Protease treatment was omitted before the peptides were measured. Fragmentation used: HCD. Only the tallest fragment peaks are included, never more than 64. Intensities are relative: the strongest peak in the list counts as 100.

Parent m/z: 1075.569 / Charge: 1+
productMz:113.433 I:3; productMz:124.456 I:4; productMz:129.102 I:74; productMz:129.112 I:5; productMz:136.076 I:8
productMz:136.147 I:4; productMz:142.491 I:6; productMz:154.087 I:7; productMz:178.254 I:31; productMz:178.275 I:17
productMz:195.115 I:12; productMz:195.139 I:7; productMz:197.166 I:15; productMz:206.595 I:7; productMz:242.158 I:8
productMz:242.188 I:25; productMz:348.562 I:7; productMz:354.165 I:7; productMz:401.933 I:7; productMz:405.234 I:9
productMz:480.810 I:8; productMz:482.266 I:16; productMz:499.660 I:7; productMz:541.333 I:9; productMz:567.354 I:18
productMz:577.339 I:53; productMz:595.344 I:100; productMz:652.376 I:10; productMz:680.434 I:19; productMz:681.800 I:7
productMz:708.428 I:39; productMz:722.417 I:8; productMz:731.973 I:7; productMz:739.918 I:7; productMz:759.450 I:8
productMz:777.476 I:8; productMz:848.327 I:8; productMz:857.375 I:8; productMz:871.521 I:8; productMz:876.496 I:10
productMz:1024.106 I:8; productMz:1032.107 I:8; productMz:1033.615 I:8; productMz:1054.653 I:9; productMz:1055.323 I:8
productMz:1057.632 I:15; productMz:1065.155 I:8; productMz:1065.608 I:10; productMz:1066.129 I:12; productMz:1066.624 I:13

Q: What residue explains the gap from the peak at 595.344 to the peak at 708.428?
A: The step is 113.084; leucine or isoleucine (L/I) has residue mass 113.084 and matches it.

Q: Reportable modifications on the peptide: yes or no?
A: Yes, the peptide is modified: cyclisation to pyroglutamate on the N-terminus.

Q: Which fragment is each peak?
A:
m/z 354.17: b3 +(pyro)-QEL
m/z 595.34: b5 +KL
m/z 708.43: b6 +I
m/z 577.34: b5-H2O
m/z 680.43: a6
m/z 136.08: imm Y

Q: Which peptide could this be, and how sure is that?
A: (pyro)-QELKLIGEY
Posterior probability: 95%
Alternative assignments: none in contention

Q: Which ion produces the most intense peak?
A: m/z 595.344 = b5; the first 5 residues (QELKL), charge 1+.